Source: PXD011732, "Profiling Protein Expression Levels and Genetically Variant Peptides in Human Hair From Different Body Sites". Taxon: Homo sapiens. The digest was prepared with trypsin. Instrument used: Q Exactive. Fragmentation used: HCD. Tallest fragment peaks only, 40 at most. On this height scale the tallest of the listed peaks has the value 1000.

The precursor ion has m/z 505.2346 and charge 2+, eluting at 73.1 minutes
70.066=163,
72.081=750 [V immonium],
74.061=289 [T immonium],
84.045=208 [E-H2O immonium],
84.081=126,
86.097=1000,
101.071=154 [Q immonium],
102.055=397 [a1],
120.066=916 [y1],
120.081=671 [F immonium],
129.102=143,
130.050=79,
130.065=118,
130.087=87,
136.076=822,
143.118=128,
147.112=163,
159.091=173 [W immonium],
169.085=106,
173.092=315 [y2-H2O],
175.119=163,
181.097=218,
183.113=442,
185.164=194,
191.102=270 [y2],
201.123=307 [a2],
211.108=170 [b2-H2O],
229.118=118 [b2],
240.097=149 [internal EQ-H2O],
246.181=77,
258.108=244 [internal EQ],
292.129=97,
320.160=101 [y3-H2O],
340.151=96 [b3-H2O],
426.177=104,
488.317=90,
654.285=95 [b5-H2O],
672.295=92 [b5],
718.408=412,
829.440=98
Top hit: EVEQWFAT (confidence 98%)
Formula: C47H64N10O15; Monoisotopic mass: 1008.4553 Da; Mass error: -0.6 ppm; Explained intensity: 53%; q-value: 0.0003; Stretches of unproven order: E1-V2, E3-W5